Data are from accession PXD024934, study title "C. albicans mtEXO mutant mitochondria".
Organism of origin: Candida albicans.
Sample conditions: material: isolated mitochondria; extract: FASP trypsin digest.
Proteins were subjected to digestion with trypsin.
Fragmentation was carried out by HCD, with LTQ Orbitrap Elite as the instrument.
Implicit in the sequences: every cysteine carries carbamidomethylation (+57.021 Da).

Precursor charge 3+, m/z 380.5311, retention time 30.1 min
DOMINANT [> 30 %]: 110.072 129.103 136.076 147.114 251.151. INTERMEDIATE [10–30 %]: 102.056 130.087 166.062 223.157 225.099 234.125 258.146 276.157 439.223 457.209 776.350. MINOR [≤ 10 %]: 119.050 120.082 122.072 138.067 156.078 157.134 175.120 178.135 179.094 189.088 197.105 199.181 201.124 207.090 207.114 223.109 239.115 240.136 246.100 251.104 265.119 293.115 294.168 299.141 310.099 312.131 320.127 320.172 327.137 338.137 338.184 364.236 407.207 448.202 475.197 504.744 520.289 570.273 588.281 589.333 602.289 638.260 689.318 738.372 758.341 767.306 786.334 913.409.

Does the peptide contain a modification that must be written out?
No.

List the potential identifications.
IIHSSYYEK (confidence 99%)

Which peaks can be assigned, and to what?
immonium Y 136.08
immonium H 110.07
y1-H2O 129.10
y1 147.11
int(IH) 251.15
y1-NH3 130.09
y7++ 457.21
y6 776.35
y2-H2O 258.15
y3 439.22
y2 276.16
immonium E 102.06
int(HS) 225.10
int(IH-CO) 223.16
y7-H2O++ 448.20
int(SSY-H2O) 320.13
b3 364.24
int(YE-CO) 265.12
int(YE) 293.12
int(SSY) 338.14
y5 689.32
int(YY-CO) 299.14
b5-H2O 520.29
y4 602.29
int(HSSY) 475.20
int(IHS) 338.18
int(HS-H2O) 207.09
y7 913.41
a2 199.18
int(SY-CO) 223.11
int(HSS) 312.13
y8-H2O++ 504.74
int(YY) 327.14
int(SY) 251.10
int(IHS-H2O) 320.17
y6-H2O 758.34
int(HS-CO) 197.11

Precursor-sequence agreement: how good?
The m/z calculates to 380.5292, so the error is +4.9 ppm.

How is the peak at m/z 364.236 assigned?
It is b3 at m/z 364.236: the first 3 residues (IIH), charge 1+.